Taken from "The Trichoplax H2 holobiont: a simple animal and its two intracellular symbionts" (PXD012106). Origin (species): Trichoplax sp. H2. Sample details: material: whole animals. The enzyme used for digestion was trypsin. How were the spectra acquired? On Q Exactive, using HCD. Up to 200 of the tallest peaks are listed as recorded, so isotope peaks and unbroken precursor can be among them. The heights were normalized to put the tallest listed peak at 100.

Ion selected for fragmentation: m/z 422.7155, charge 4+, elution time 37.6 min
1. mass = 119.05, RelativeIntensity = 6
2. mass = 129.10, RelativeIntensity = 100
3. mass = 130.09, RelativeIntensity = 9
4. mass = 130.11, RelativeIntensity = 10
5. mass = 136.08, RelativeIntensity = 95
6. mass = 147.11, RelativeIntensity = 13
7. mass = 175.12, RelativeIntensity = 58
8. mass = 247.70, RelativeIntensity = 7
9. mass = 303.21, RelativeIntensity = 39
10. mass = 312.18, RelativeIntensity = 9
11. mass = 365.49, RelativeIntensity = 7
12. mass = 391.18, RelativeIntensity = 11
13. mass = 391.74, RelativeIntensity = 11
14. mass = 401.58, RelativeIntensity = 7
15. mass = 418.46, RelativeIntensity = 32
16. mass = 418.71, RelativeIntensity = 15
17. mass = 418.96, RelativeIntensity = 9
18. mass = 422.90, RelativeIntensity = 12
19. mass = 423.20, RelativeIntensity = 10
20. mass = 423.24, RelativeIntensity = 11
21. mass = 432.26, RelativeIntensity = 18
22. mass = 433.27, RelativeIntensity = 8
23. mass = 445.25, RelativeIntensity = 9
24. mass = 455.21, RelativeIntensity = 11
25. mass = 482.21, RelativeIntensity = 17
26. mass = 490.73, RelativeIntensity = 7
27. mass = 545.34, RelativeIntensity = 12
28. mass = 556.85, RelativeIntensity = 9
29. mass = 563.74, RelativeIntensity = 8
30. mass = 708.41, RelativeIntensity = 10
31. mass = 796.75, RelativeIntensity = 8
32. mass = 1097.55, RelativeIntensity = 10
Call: KQEEEHQAYLEKR
How sure: firm
Calculated monoisotopic mass: 1686.8325 Da | Mass error: +0.2 ppm | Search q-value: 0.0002 | Residues the ladder does not order: K1-H6
Ion assignments: 136.08 imm. Y | 175.12 y1 | 303.21 y2 | 391.18 b6²⁺ | 418.46 precursor-NH3⁴⁺ | 418.71 precursor-NH3⁴⁺ iso1 | 418.96 precursor-NH3⁴⁺ iso2 | 432.26 y3 | 445.25 y7-H2O²⁺ | 455.21 b7²⁺ | 482.21 b8-NH3²⁺ | 490.73 b8²⁺ | 545.34 y4 | 563.74 b9-NH3²⁺ | 708.41 y5